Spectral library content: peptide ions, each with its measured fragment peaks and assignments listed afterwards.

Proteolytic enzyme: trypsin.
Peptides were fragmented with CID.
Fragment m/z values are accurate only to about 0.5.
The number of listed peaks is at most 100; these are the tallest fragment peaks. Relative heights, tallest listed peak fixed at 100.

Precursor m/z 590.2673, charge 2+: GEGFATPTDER
187.09 3
232.10 2
244.12 3
304.14 7 y2
341.17 7
345.13 4
363.06 11 a4
363.95 2
377.11 2
387.10 4
391.05 8 b4
416.20 3
418.96 2
444.16 6 b5-H2O
462.03 4 b5
463.03 3
485.05 2
488.41 12
489.15 3
491.09 6
491.84 3
496.87 100 y9²⁺
497.87 9
500.95 3
502.29 4
503.38 5
513.22 3
518.40 2
526.69 3
527.35 3
528.21 3
529.28 15
531.33 3
532.50 4
535.54 4
545.21 15 b6-H2O
546.20 7 b6-H2O M+1
547.00 3
551.31 2
554.19 3
555.06 4
557.93 7
558.90 4
559.76 7
560.60 3
563.14 17 b6
563.91 6
566.79 2
567.84 4
568.52 4
569.83 2
571.53 6
572.14 9
573.04 30
573.78 3
575.78 3
576.47 6
578.60 4
579.59 2
580.92 33
581.64 38 p-H2O²⁺
582.41 14
583.28 3
583.91 4
584.77 3
617.23 39 y5
618.14 21 y5 M+1
619.28 3
650.97 4
652.25 3
660.06 3
661.10 2
667.46 6
668.24 11
679.18 5
680.48 3
691.62 2
705.46 3
718.19 22 y6
719.30 8 y6 M+1
732.85 4
733.77 5
761.57 3
768.42 22
769.28 9
770.87 3
789.18 21 y7
790.13 13 y7 M+1
791.24 3
793.39 11
819.29 15
820.42 6
823.90 4
840.23 3
844.46 4
876.19 6 b9
877.39 2 b9 M+1
896.25 3
936.26 3 y8
993.34 5 y9
Confidence in the match: secure, 99%